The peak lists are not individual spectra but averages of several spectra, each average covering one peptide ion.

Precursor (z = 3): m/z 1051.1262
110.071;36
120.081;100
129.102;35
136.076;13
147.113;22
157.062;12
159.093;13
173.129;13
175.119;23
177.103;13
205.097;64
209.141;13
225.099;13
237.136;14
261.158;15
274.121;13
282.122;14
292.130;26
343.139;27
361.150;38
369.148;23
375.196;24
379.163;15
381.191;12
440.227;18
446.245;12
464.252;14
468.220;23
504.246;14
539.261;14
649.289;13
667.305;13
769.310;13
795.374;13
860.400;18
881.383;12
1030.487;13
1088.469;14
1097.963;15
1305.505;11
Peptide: FGSSISGSHVAIDDIEGAWNSSTQYEGGNK + a potassium ion in place of a proton (+37.956 Da) (site open) (90%)
Organism: Escherichia coli
Identified fragments: 110.07 -> H immonium, 120.08 -> F immonium, 129.10 -> y1-H2O, 136.08 -> Y immonium, 147.11 -> y1, 159.09 -> W immonium, 177.10 -> a2, 205.10 -> b2, 209.14 -> internal HV-CO, 225.10 -> internal SH, 237.14 -> internal HV, 261.16 -> y2, 274.12 -> b3-H2O, 282.12 -> internal GSH, 292.13 -> b3, 361.15 -> b4-H2O, 369.15 -> internal SGSH, 375.20 -> y4, 379.16 -> b4, 381.19 -> internal GSHV, 504.25 -> y5, 649.29 -> y6-H2O, 667.31 -> y6, 795.37 -> y7, 860.40 -> b9, 881.38 -> y16-NH3++, 1030.49 -> b11, 1088.47 -> y20-NH3++

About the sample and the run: The sample analysed here came from Escherichia coli. Precursors were fragmented using HCD.